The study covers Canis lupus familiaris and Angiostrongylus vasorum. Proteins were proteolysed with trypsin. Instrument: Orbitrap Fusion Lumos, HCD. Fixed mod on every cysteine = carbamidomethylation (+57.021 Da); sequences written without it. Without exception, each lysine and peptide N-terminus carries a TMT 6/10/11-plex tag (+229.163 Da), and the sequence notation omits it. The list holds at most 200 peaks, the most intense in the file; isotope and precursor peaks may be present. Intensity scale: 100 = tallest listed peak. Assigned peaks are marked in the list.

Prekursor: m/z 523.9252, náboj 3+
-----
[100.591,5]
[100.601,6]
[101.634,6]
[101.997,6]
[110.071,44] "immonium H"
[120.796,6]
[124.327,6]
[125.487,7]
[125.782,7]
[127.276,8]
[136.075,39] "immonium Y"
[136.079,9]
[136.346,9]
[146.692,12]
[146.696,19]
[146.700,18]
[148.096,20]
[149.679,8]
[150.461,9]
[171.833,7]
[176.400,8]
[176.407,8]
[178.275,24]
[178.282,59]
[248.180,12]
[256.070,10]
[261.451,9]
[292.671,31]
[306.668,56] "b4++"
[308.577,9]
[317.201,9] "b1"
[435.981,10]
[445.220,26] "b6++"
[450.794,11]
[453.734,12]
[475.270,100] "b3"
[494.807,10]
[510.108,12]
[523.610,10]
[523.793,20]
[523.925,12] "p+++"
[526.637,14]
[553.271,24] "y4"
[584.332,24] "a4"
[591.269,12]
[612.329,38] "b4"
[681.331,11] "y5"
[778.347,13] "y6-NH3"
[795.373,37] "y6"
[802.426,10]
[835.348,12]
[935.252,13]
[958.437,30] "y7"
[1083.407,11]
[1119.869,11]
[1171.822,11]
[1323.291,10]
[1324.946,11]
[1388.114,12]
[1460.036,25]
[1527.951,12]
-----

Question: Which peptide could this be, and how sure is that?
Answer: STGHYNQYSQR 0.99

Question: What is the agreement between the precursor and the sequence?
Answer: Theoretical m/z 523.9251; mass error +0.2 ppm.

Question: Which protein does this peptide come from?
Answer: Fibronectin (FN1, Q28275, Canis lupus), residues 2168 to 2178 (shared; other genes: 2).